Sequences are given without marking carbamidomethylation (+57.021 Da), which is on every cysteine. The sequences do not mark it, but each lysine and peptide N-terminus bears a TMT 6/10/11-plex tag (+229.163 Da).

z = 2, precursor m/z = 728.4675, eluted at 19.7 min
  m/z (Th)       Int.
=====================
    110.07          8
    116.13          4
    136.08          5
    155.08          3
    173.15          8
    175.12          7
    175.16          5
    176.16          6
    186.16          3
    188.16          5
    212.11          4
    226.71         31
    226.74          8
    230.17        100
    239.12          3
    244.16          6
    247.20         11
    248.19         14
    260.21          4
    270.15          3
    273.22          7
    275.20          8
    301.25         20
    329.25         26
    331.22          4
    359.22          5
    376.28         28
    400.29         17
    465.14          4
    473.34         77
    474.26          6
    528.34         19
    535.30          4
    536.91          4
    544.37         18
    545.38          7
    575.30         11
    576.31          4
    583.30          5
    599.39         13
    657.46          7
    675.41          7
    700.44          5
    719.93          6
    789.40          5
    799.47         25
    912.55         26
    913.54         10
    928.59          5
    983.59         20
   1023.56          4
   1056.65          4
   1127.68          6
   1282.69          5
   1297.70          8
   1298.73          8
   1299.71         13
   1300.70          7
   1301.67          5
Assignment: VAQAEALAPK
Reliability: 99%
Elemental formula: C60[13C]8H116N14[15N]2O18 | Calculated monoisotopic mass: 1454.8863 Da | Bond coverage: 8 of 9 | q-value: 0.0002 | Precursor neutral mass: 1454.920 Da | Order taken from the database: E5-A6
Marked peaks:
ion	m/z
y1	376.28
y2	473.34
y3	544.37
y4	657.46
y7	928.59
y8	1056.65
y9	1127.68
b1	329.25
b2	400.29
b3	528.34
b4	599.39
b6	799.47
b7	912.55
b8	983.59
a1	301.25
intact tag	230.17
y3 isotope	545.38
b7 isotope	913.54

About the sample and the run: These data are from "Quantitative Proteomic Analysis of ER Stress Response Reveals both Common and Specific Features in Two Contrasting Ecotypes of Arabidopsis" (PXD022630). The sample is from Arabidopsis thaliana. The sample: material: whole seedlings. The protein sample was treated with trypsin for digestion. Fragmentation was carried out by HCD, with Q Exactive as the instrument.